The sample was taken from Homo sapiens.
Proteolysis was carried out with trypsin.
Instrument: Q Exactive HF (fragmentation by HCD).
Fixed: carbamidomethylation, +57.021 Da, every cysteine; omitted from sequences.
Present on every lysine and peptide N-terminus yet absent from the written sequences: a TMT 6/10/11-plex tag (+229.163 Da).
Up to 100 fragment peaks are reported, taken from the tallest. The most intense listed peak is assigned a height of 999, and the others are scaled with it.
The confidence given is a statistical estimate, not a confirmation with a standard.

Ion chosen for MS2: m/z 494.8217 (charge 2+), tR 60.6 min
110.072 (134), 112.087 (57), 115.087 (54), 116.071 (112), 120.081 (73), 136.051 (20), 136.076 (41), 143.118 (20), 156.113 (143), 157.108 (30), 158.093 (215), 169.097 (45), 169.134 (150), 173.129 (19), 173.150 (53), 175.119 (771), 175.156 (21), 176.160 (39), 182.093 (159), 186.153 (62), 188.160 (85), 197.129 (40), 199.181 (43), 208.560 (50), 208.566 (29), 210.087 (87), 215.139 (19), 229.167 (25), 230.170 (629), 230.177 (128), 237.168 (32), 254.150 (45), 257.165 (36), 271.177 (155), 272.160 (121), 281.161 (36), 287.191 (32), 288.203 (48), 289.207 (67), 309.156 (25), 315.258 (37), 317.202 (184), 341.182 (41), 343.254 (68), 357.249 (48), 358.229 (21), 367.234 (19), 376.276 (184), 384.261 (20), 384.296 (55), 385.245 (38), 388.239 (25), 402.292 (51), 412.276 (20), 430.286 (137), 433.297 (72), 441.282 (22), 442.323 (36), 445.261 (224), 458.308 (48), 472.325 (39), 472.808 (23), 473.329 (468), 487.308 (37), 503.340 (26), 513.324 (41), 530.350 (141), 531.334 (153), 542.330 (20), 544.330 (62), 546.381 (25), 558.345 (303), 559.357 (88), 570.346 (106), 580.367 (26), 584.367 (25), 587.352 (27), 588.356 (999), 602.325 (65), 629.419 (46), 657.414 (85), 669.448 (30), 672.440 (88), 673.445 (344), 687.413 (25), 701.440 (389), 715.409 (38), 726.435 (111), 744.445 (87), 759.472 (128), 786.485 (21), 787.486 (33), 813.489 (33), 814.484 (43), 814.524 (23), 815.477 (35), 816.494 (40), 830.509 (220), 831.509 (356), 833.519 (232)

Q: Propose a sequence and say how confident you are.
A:
1. SLTGLIR: very strong

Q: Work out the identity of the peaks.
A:
112.087: Imm-R-NH3
157.108: y1-H2O
158.093: y1-NH3
175.119: y1
230.170: cleaved tag
254.150: internal LTG-H2O
271.177: y2-NH3
272.160: internal LTG
288.203: y2
289.207: a1
317.202: b1
384.261: y3-NH3
385.245: internal LTGL
402.292: a2
412.276: b2-H2O
430.286: b2
441.282: y4-NH3
458.308: y4
503.340: a3
513.324: b3-H2O
531.334: b3
542.330: y5-NH3
559.357: y5
570.346: b4-H2O
588.356: b4
672.440: y6
673.445: a5
701.440: b5
814.524: b6

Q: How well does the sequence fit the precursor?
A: From the calculated m/z, 494.8213, an error of +0.9 ppm follows.